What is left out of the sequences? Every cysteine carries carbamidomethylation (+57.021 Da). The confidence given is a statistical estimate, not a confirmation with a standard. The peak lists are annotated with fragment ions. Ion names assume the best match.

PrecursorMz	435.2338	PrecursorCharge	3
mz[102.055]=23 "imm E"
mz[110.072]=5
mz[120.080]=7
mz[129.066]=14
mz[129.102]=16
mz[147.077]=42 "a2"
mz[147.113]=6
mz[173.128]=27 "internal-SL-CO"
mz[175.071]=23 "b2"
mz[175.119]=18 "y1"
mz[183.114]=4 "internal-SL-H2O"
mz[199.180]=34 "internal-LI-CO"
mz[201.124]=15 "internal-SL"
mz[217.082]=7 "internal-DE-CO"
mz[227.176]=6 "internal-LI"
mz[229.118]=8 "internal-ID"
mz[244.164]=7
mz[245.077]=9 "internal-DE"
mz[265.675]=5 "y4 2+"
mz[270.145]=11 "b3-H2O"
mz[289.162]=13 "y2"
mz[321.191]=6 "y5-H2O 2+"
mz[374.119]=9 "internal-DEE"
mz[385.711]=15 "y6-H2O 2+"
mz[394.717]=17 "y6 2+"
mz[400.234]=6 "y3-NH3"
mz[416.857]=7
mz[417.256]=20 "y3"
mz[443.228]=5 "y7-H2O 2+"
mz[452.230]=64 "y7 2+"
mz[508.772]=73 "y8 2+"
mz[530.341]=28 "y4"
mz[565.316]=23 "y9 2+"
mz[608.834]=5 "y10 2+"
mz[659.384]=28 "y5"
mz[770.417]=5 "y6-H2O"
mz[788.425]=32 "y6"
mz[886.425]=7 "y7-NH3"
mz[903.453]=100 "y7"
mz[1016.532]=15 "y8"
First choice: SSLIDEELKNR 99%
Modifications: none; Chemical formula: C54H94N16O21; Calculated mass: 1302.6779 Da; Precursor mass error: +1.2 ppm; Explained intensity: 92%; Bond coverage: 10 of 10; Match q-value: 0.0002; Source protein: Mitochondrial DnaJ homolog 2 (MDJ2, P42834); Protein positions: 59-69; Measured neutral mass: 1302.680 Da; Order taken from the database: none

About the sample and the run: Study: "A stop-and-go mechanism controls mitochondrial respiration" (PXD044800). The specimen is from Saccharomyces cerevisiae. Sample conditions: material: mitochondria. Protease: trypsin. Instrument: Orbitrap Exploris 480.